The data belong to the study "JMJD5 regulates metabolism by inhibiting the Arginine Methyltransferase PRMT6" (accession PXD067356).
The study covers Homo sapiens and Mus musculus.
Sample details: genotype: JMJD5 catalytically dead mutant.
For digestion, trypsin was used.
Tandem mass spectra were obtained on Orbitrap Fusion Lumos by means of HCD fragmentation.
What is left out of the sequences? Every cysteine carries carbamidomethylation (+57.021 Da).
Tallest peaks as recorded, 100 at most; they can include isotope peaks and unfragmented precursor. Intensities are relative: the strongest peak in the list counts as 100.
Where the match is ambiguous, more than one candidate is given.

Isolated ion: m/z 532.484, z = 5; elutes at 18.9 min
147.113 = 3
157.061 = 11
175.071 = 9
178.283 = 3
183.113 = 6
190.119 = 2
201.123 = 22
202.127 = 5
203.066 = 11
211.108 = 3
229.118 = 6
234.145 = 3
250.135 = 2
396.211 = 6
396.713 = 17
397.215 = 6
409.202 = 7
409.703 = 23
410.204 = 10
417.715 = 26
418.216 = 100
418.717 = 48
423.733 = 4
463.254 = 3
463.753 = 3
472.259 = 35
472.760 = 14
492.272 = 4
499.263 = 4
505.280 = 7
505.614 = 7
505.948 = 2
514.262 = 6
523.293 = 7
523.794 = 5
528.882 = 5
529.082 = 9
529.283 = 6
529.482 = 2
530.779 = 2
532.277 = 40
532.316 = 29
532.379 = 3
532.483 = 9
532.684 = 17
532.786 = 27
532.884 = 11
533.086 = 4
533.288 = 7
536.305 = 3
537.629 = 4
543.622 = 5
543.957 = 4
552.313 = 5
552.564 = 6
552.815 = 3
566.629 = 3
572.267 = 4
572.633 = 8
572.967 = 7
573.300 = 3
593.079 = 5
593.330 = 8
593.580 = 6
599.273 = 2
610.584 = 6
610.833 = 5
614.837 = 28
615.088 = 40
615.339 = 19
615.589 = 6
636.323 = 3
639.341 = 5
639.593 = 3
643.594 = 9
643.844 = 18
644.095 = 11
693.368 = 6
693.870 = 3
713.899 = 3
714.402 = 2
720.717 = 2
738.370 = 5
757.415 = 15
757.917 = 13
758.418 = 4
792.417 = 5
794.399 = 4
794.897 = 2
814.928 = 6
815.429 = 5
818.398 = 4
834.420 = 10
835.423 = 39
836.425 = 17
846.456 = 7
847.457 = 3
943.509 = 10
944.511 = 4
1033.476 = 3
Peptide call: SDSYGGRHHRLALHKPPLHHQSK
Confidence: 99%
PTMs: none; Molecular formula: C116H180N42O31; Calculated mass: 2657.3800 Da; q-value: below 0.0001; Neutral mass: 2657.384 Da
Fragment ions: 147.11 (y1+); 175.07 (a2+); 203.07 (b2+); 234.15 (y2+); 250.14 (y4++); 423.73 (y7++); 463.25 (y8-H2O++); 463.75 (y8-H2O++ iso1); 472.26 (y8++); 472.76 (y8++ iso1); 499.26 (y4+); 528.88 (precursor-H2O^5); 529.08 (precursor-NH3^5); 529.28 (precursor-NH3^5 iso1); 529.48 (precursor-NH3^5 iso2); 532.48 (precursor^5); 532.68 (precursor^5 iso1); 532.88 (precursor^5 iso2); 533.09 (precursor^5 iso3); 536.31 (y9++); 572.63 (b15+++); 572.97 (b15+++ iso1); 573.30 (b15+++ iso2); 636.32 (y5+); 720.72 (b19+++); 794.40 (b14++); 794.90 (b14++ iso1); 846.46 (y7+); 847.46 (y7+ iso1); 943.51 (y8+); 944.51 (y8+ iso1)